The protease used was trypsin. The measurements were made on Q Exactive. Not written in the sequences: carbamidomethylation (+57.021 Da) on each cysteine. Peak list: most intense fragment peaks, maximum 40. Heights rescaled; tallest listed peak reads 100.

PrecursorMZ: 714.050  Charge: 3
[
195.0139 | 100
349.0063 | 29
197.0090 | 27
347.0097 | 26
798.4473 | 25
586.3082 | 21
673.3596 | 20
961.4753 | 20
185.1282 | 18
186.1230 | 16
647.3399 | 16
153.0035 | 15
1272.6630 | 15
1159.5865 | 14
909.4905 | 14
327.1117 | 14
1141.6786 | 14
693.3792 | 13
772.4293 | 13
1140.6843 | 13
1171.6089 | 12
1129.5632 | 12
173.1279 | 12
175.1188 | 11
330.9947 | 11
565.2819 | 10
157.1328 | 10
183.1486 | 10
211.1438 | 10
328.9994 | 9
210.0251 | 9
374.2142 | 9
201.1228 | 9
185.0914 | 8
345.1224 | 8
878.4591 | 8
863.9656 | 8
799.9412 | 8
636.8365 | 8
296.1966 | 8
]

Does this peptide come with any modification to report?
No modifications to list.

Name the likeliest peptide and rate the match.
{"ISPSCPLILSYHVALDQAR": 0.90}

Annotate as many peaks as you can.
173.1279 (a2), 175.1188 (y1), 201.1228 (b2), 327.1117 (PSC-H2O internal), 345.1224 (PSC internal), 374.2142 (y3), 636.8365 (y11 2+), 647.3399 (y17 3+), 673.3596 (y6), 693.3792 (y12 2+), 772.4293 (y7), 798.4473 (y14 2+), 878.4591 (y15 2+), 909.4905 (y8), 1159.5865 (y10), 1272.6630 (y11)